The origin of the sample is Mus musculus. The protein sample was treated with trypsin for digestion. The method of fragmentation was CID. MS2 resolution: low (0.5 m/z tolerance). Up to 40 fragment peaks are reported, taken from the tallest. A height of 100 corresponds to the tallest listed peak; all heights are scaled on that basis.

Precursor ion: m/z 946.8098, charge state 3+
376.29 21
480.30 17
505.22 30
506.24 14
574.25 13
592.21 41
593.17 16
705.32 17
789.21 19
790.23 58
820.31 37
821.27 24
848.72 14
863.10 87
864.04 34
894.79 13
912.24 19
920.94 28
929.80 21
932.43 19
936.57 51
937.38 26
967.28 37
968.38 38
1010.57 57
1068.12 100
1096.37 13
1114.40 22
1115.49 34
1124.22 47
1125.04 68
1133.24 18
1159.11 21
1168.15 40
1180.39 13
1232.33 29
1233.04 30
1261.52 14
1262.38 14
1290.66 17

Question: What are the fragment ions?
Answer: 376.29: y1; 505.22: y2; 592.21: y3; 705.32: y4; 820.31: y5; 967.28: y6; 1114.40: y7; 1261.52: y8; 1180.39: y18++; 480.30: b2; 789.21: b12++; 863.10: b13++; 936.57: b14++; 1124.22: b17++; 1232.33: b19++; 574.25: y3-H2O; 1096.37: y16++ or y7-H2O; 593.17: y3 isotope; 821.27: y5 isotope

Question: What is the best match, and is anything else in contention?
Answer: [+229.1629]-HIPAPQEESAC[+57.0215]QFFFDLSEK[+229.1629] 99%

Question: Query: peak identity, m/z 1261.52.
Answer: The peak at m/z 1261.52 is assigned to y8, which represents the last 8 residues (FFFDLSEK), charge 1+.